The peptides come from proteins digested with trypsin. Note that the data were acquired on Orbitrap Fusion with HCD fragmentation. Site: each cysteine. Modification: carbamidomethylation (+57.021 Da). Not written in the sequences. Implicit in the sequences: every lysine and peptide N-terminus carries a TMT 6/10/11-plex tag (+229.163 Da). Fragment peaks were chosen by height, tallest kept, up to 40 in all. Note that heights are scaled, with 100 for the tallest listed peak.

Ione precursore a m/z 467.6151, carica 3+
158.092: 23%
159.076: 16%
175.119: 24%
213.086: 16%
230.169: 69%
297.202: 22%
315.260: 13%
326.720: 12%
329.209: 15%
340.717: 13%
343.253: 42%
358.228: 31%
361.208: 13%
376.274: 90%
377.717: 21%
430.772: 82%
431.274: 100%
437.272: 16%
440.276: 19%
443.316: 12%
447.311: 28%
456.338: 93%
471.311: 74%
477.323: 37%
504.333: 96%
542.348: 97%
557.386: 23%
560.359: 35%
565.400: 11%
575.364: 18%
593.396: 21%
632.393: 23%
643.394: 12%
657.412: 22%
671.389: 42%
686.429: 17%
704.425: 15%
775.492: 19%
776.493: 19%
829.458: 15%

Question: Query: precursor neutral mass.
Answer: 1399.823 Da, i.e. (m/z − 1.00728) × 3.

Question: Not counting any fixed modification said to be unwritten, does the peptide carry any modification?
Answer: Yes. Present: oxidation on M6.

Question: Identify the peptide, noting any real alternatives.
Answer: LLHSPM[Oxidation]TK
Probability: 0.99
Alternatives: -

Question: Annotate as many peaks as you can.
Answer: tag ion (230.17), b3^2 (297.20), a1 (315.26), y4-64^2 (329.21), b4^2 (340.72), b1 (343.25), y4^2 (361.21), y1 (376.27), b2 (456.34), y2 (477.32), y3-64 (560.36), a3 (565.40), b3 (593.40), y4-64 (657.41)

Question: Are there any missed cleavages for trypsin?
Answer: None were missed.

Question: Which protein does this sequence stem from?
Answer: Guanine nucleotide-binding protein-like 3-like protein (GNL3L, Q9NVN8), residues 462 to 469.

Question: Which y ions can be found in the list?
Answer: y1, y2 and y4.

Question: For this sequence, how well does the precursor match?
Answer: Calc. m/z 467.6160, error -2.0 ppm.